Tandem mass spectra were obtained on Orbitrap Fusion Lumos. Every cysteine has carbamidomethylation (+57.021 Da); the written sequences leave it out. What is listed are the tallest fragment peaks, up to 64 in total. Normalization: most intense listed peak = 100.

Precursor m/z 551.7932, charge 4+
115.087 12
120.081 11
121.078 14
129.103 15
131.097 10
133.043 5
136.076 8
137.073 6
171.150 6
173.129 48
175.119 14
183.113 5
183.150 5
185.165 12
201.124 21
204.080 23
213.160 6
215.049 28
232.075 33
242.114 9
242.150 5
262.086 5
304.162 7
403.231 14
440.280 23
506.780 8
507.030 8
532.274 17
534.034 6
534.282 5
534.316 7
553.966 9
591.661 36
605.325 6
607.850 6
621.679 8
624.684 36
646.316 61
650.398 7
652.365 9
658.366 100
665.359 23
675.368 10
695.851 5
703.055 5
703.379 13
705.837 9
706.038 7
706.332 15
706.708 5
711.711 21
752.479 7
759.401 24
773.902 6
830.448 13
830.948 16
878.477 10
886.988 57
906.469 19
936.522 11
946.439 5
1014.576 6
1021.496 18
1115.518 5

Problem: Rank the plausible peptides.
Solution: ACTVLLRGPSKDFINEVER (99%)

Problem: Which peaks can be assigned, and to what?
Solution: [(175.119, "y(1) +R"), (304.162, "y(2) +E"), (403.231, "y(3) +V"), (532.274, "y(4) +E"), (646.316, "y(5) +N"), (759.401, "y(6) +I"), (906.469, "y(7) +F"), (1021.496, "y(8) +D"), (695.851, "y(12)++"), (773.902, "y(13)++ +R"), (830.448, "y(14)++ +L"), (553.966, "y(14)+++"), (886.988, "y(15)++ +L"), (591.661, "y(15)+++"), (936.522, "y(16)++ +V"), (624.684, "y(16)+++"), (711.711, "y(18)+++ +CT"), (534.034, "y(18)++++"), (232.075, "b(2) +AC"), (658.366, "b(6)"), (878.477, "y(15)-NH3++"), (204.080, "a(2)"), (173.129, "internal-TV-CO"), (183.113, "internal-TV-H2O"), (185.165, "internal-VL-CO"), (201.124, "internal-TV"), (213.160, "internal-VL"), (242.114, "internal-GPS"), (262.086, "internal-CT"), (120.081, "imm. F"), (133.043, "imm. C(cam)"), (534.282, "y(18)++++ isotope"), (830.948, "y(14)++ isotope")]